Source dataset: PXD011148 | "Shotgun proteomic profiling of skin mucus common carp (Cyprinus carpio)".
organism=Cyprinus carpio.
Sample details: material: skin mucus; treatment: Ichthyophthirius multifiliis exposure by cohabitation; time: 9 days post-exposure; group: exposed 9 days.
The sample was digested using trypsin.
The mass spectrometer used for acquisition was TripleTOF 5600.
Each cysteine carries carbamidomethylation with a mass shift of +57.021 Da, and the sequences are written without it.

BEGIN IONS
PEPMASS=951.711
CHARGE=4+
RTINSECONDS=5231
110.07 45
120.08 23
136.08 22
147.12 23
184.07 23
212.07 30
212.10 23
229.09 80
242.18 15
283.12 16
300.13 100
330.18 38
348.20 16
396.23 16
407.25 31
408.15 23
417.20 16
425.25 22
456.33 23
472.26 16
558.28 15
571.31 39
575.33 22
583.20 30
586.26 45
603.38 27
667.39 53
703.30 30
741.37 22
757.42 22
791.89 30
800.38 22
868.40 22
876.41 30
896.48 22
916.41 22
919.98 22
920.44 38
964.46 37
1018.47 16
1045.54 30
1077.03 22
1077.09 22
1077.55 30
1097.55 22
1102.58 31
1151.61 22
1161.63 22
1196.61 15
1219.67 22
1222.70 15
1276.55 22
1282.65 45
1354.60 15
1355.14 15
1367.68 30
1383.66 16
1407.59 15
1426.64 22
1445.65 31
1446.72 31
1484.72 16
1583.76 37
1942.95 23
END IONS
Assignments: y1 = 147.12 | y5 = 667.39 | y11 = 1282.65 | y13++ = 791.89 | y17 = 1942.95 | y19++ = 1077.03 | b2 = 229.09 | b3 = 300.13 | y10-CH4SO = 1161.63 | y26-NH3++ = 1446.72 | b2-NH3 = 212.07 | b13-NH3 = 1407.59 | immonium H = 110.07 | immonium F = 120.08 | immonium Y = 136.08
Leading candidate: NNASTEYDLSNKSINPLGGFVHYGEVTNDFIM[+15.9949]LK
Match probability: 60%